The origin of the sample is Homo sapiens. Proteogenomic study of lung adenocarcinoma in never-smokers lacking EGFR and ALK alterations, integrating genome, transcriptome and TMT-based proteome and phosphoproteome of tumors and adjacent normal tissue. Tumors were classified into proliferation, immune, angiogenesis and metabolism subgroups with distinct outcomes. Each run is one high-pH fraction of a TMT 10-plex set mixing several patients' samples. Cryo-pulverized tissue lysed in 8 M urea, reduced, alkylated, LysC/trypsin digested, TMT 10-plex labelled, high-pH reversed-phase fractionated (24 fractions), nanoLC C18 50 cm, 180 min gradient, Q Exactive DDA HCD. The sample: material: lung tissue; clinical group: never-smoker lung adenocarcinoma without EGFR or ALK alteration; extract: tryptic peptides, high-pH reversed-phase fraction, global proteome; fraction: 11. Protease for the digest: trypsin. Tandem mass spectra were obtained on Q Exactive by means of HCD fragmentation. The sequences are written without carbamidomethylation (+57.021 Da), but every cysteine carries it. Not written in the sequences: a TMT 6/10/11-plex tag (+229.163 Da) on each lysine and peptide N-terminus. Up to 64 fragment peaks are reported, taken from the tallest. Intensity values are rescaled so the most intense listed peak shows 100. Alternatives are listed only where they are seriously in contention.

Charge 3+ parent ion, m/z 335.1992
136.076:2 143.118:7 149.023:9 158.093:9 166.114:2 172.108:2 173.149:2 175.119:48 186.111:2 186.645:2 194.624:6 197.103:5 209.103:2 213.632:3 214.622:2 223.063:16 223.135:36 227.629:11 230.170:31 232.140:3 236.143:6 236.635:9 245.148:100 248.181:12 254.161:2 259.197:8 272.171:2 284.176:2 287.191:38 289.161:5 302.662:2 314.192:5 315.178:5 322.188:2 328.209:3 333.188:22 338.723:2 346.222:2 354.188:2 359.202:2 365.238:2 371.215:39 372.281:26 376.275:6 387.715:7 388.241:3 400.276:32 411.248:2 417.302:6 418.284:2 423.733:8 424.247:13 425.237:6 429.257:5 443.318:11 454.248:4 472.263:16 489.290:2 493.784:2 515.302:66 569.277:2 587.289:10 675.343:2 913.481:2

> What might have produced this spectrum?
GLDTGRR, secure

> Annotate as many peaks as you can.
  158.093 y1-NH3
  166.114 y2(2+)
  175.119 y1
  186.111 y3-NH3(2+)
  194.624 y3(2+)
  230.170 intact tag
  236.143 y4-H2O(2+)
  236.635 y4-NH3(2+)
  245.148 y4(2+)
  259.197 a1
  287.191 b1
  302.662 y5(2+)
  314.192 y2-NH3
  315.178 int. TGR
  359.202 y6(2+)
  371.215 y3-NH3
  372.281 a2
  388.241 y3
  400.276 b2
  472.263 y4-NH3
  489.290 y4
  515.302 b3
  587.289 y5-NH3